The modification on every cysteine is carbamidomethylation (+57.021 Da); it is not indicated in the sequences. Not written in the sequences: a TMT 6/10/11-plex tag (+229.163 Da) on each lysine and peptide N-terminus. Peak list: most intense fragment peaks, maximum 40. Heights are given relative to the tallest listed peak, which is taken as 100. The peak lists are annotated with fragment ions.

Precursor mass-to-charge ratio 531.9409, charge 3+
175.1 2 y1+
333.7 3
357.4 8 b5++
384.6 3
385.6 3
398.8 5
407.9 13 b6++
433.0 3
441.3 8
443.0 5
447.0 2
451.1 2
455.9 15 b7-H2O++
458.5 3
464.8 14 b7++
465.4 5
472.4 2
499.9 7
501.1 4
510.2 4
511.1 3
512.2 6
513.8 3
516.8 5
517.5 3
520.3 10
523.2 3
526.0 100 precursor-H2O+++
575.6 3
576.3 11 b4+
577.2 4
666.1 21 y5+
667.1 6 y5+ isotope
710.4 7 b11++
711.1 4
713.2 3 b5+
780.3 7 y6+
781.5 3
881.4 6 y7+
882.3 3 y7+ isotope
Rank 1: AAGFHTNPQHER
Reliability: firm, 99%
Competing matches: n/a
Modifications: only the fixed ones
Molecular formula: C66[13C]4H105N22[15N]O20
Mass error: -0.1 ppm
From protein: Uncharacterized protein (PAPYR_221, A0ABQ8UV63)
Taxon: Paratrimastix pyriformis
Neutral mass: 1592.801 Da
Order taken from the database: A1-F4, P8-E11

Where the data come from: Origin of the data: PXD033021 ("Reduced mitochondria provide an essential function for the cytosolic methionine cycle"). Organism of origin: Paratrimastix pyriformis. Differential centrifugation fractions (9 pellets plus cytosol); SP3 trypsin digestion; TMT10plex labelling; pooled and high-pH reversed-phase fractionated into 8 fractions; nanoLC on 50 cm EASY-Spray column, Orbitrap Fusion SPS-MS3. Experimental condition: material: cells; tmt channels: differential centrifugation subcellular fractions (LOPIT). The proteins had been digested by trypsin. Precursors were fragmented using CID; instrument: Orbitrap Fusion. Low-resolution MS/MS; allow 0.5 m/z on fragment masses.